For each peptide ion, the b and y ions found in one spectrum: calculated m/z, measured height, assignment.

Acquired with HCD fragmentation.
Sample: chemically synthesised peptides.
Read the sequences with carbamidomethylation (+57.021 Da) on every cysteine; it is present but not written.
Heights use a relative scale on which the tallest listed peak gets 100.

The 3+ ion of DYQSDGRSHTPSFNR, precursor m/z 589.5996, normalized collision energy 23
279.098 ... 15.5 "b2" | 310.661 ... 18.8 "y5 2+" | 361.185 ... 8.6 "y6 2+" | 407.156 ... 7.8 "b3" | 494.188 ... 2.6 "b4" |
523.262 ... 1.7 "y4" | 523.718 ... 27.3 "b9 2+" | 574.242 ... 87.7 "b10 2+" | 579.792 ... 22.3 "y10 2+" | 609.215 ... 2.0 "b5" |
620.315 ... 83.3 "y5" | 637.305 ... 19.6 "y11 2+" | 680.821 ... 100.0 "y12 2+" | 721.363 ... 14.5 "y6" | 744.851 ... 68.0 "y13 2+" |
796.840 ... 2.1 "b14 2+" | 1046.429 ... 4.8 "b9" | 1147.476 ... 2.1 "b10"

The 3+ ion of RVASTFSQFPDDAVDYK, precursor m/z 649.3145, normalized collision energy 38
147.113 ... 36.9 "y1" | 256.177 ... 2.6 "b2" | 310.176 ... 77.7 "y2" | 327.214 ... 7.6 "b3" | 331.685 ... 2.9 "b6 2+" |
375.201 ... 9.7 "b7 2+" | 414.246 ... 12.9 "b4" | 425.203 ... 42.5 "y3" | 461.711 ... 14.6 "y8 2+" | 512.764 ... 2.2 "b9 2+" |
515.294 ... 100.0 "b5" | 524.271 ... 16.3 "y4" | 595.309 ... 18.9 "y5" | 662.362 ... 61.2 "b6" | 710.336 ... 18.8 "y6" |
749.394 ... 35.3 "b7" | 825.362 ... 20.2 "y7" | 877.453 ... 81.5 "b8" | 922.415 ... 59.5 "y8" | 1024.521 ... 7.9 "b9" |
1069.484 ... 7.0 "y9"

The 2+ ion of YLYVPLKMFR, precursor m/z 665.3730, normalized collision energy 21
175.119 ... 5.1 "y1" | 277.155 ... 27.0 "b2" | 440.218 ... 32.4 "b3" | 527.299 ... 23.3 "y8 2+" | 539.286 ... 24.1 "b4" |
791.460 ... 100.0 "y6" | 890.528 ... 7.7 "y7" | 1053.591 ... 31.0 "y8"

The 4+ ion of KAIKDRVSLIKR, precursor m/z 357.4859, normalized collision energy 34
175.119 ... 51.1 "y1" | 200.139 ... 1.6 "b2" | 208.653 ... 5.5 "y3 2+" | 265.195 ... 1.2 "y4 2+" | 291.199 ... 1.3 "y7 3+" |
303.214 ... 43.5 "y2" | 308.711 ... 1.0 "y5 2+" | 313.223 ... 0.8 "b3" | 329.542 ... 0.8 "y8 3+" | 356.727 ... 0.9 "b6 2+" |
372.240 ... 6.9 "y9 3+" | 409.935 ... 9.0 "y10 3+" | 416.298 ... 21.2 "y3" | 433.614 ... 20.6 "y11 3+" | 436.295 ... 14.8 "y7 2+" |
449.777 ... 3.0 "b8 2+" | 493.809 ... 29.0 "y8 2+" | 506.319 ... 3.9 "b9 2+" | 529.382 ... 3.2 "y4" | 557.856 ... 100.0 "y9 2+" |
562.861 ... 1.2 "b10 2+" | 614.398 ... 9.2 "y10 2+" | 616.414 ... 2.8 "y5" | 715.482 ... 2.5 "y6"

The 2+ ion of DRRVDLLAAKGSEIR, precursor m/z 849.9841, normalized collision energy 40
175.119 ... 100.0 "y1" | 272.135 ... 10.7 "b2" | 288.203 ... 98.4 "y2" | 504.278 ... 75.1 "y4" | 527.305 ... 15.0 "b4" |
561.299 ... 11.9 "y5" | 569.838 ... 4.5 "b10 2+" | 642.332 ... 9.2 "b5" | 689.394 ... 8.6 "y6" | 706.386 ... 11.8 "b13 2+" |
714.420 ... 31.1 "y13 2+" | 760.431 ... 17.0 "y7" | 762.928 ... 22.9 "b14 2+" | 792.471 ... 68.9 "y14 2+" | 831.468 ... 18.3 "y8" |
944.552 ... 17.7 "y9" | 1057.636 ... 73.2 "y10" | 1172.663 ... 15.0 "y11" | 1271.732 ... 22.5 "y12" | 1427.833 ... 5.2 "y13"

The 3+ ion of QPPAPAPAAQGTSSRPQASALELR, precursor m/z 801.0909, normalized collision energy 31
175.119 ... 6.6 "y1" | 226.119 ... 3.9 "b2" | 288.203 ... 16.4 "y2" | 323.171 ... 1.2 "b3" | 708.384 ... 2.2 "y13 2+" |
736.894 ... 12.4 "y14 2+" | 800.924 ... 23.9 "y15 2+" | 801.425 ... 84.8 "b9" | 836.442 ... 12.6 "y16 2+" | 871.961 ... 6.6 "y17 2+" |
920.487 ... 100.0 "y18 2+" | 956.006 ... 9.1 "y19 2+" | 984.547 ... 6.0 "y9" | 1004.532 ... 78.4 "y20 2+" | 1040.051 ... 8.6 "y21 2+" |
1088.577 ... 93.7 "y22 2+"

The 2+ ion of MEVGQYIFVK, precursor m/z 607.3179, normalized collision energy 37
147.113 ... 24.7 "y1" | 246.181 ... 17.7 "y2" | 261.090 ... 100.0 "b2" | 360.159 ... 4.2 "b3" | 393.250 ... 41.9 "y3" |
506.334 ... 17.6 "y4" | 669.397 ... 16.4 "y5" | 797.456 ... 3.9 "y6" | 854.477 ... 37.0 "y7" | 953.545 ... 23.8 "y8" |
1082.588 ... 6.2 "y9"

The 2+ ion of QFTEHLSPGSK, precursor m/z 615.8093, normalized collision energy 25
147.113 ... 17.2 "y1" | 234.145 ... 12.6 "y2" | 276.134 ... 33.3 "b2" | 363.201 ... 16.7 "y7 2+" | 377.182 ... 12.2 "b3" |
388.219 ... 100.0 "y4" | 475.251 ... 62.3 "y5" | 478.246 ... 34.9 "y9 2+" | 551.780 ... 28.7 "y10 2+" | 588.335 ... 38.9 "y6" |
643.283 ... 7.1 "b5" | 725.394 ... 50.1 "y7" | 756.367 ... 17.7 "b6" | 843.400 ... 35.1 "b7" | 854.437 ... 25.3 "y8" |
955.484 ... 89.6 "y9" | 1084.506 ... 4.2 "b10" | 1102.553 ... 11.5 "y10"

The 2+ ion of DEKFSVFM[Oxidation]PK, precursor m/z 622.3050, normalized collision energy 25
147.113 ... 1.3 "y1" | 244.166 ... 27.5 "y2" | 245.077 ... 7.9 "b2" | 373.172 ... 16.2 "b3" | 391.201 ... 10.1 "y3" |
436.223 ... 0.7 "y7 2+" | 500.270 ... 83.8 "y8 2+" | 520.240 ... 37.9 "b4" | 538.269 ... 22.4 "y4" | 564.792 ... 83.0 "y9 2+" |
607.272 ... 7.5 "b5" | 637.338 ... 16.1 "y5" | 706.341 ... 6.9 "b6" | 724.370 ... 82.2 "y6" | 853.409 ... 3.9 "b7" |
871.438 ... 100.0 "y7" | 999.533 ... 9.1 "y8" | 1000.444 ... 9.2 "b8"

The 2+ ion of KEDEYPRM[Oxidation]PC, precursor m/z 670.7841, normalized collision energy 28
179.048 ... 12.8 "y1" | 258.145 ... 14.6 "b2" | 276.101 ... 45.6 "y2" | 373.172 ... 29.0 "b3" | 423.137 ... 4.4 "y3" |
459.719 ... 2.4 "b7 2+" | 502.214 ... 14.2 "b4" | 533.237 ... 7.9 "b8 2+" | 579.238 ... 6.5 "y4" | 581.763 ... 8.6 "b9 2+" |
665.278 ... 40.5 "b5" | 676.291 ... 100.0 "y5" | 762.330 ... 3.1 "b6" | 839.354 ... 28.6 "y6" | 918.432 ... 5.2 "b7" |
968.396 ... 23.3 "y7" | 1065.467 ... 11.4 "b8" | 1083.423 ... 46.0 "y8" | 1212.466 ... 37.3 "y9"

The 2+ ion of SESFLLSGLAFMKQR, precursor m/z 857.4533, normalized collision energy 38
175.119 ... 40.8 "y1" | 217.082 ... 43.3 "b2" | 304.114 ... 30.1 "b3" | 780.419 ... 18.1 "y6" | 950.524 ... 38.2 "y8" |
1037.556 ... 100.0 "y9" | 1150.640 ... 63.0 "y10" | 1263.724 ... 16.4 "y11"